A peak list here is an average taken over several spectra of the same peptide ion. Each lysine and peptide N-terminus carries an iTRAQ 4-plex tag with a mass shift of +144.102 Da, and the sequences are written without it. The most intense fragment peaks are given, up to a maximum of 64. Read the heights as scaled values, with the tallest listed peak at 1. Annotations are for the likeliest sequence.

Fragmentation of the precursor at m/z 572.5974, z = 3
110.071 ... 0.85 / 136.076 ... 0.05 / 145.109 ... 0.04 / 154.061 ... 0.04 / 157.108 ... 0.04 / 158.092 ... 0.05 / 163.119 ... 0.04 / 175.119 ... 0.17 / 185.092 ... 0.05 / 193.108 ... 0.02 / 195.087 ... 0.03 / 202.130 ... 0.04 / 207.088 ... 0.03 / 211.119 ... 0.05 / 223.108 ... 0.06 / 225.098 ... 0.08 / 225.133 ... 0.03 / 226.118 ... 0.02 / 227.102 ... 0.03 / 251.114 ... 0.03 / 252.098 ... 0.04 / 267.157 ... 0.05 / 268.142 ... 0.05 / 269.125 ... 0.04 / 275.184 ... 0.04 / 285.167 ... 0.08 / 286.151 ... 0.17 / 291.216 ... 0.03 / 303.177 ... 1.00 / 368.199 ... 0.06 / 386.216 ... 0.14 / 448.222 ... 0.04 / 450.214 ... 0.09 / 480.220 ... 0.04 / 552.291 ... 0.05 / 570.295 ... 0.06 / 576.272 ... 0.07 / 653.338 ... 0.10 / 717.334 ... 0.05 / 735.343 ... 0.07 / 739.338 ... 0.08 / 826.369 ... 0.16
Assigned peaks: 175.119 (y1), 576.272 (y5), 739.338 (y6), 826.369 (y7), 202.130 (b1), 303.177 (b2), 450.214 (b3), 157.108 (y1-H2O), 158.092 (y1-NH3), 286.151 (y2-NH3), 285.167 (b2-H2O), 386.216 (b3-CH4SO), 735.343 (b6-H2O), 480.220 (b8-H2O^2), 275.184 (a2), 207.088 (int HS-H2O), 225.098 (int HS), 110.071 (immonium H), 136.076 (immonium Y), 145.109 (cleaved tag)
Peptide call: GTM(ox)TTTHSYTGDQR (prob. 0.99)
Formula: C66[13C]3H110N21[15N]O27S
Calculated mass: 1714.7702 Da
Order taken from the database: T4-H7, T10-Q13

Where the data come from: Taxonomy: Arabidopsis thaliana. Fragmentation | HCD.